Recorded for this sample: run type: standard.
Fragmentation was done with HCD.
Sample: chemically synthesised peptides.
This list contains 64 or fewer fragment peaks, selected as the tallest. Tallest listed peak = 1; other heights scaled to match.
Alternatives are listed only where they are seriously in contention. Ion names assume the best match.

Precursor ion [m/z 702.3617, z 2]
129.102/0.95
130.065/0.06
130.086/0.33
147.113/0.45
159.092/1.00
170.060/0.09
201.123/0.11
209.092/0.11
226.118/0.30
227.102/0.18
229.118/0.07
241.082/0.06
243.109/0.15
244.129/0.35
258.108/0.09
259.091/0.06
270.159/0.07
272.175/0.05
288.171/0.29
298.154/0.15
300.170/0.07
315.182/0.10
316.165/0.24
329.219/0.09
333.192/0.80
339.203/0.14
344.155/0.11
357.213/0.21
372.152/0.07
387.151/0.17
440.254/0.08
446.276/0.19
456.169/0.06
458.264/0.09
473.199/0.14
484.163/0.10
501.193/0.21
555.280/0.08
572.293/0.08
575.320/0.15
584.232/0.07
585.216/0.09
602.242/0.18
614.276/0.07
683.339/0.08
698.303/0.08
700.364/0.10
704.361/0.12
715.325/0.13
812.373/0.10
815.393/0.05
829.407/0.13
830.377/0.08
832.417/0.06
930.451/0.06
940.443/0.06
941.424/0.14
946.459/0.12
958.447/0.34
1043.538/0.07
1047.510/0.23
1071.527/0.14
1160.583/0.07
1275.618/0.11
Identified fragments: 147.11 y(1) +K, 333.19 y(2) +W, 446.28 y(3) +I, 575.32 y(4) +E, 704.36 y(5) +E, 832.42 y(6) +Q, 946.46 y(7) +N, 1047.51 y(8) +T, 1160.58 y(9) +I, 1275.62 y(10) +D, 244.13 b(2) +KD, 357.21 b(3) +I, 458.26 b(4) +T, 700.36 b(6) +NQ, 829.41 b(7) +E, 958.45 b(8) +E, 1071.53 b(9) +I, 129.10 y(1)-H2O, 130.09 y(1)-NH3, 315.18 y(2)-H2O, 316.17 y(2)-NH3, 815.39 y(6)-NH3, 226.12 b(2)-H2O, 227.10 b(2)-NH3, 339.20 b(3)-H2O, 440.25 b(4)-H2O, 555.28 b(5)-NH3, 683.34 b(6)-NH3, 812.37 b(7)-NH3, 940.44 b(8)-H2O, 941.42 b(8)-NH3, 329.22 a(3), 930.45 a(8), 1043.54 a(9), 201.12 int. DI-CO, 229.12 int. DI, 241.08 int. EE-H2O, 243.11 int. NQ, 258.11 int. QE, 259.09 int. EE, 272.18 int. IW-CO, 300.17 int. IW, 344.16 int. TNQ, 372.15 int. NQE, 387.15 int. QEE, 473.20 int. TNQE, 501.19 int. NQEE, 159.09 Imm-W
Potential peptides: {"KDITNQEEIWK": "high"}
Modifications: none
Calculated monoisotopic mass: 1402.7092 Da
Backbone bonds with an ion: 10 of 10
Precursor neutral mass: 1402.709 Da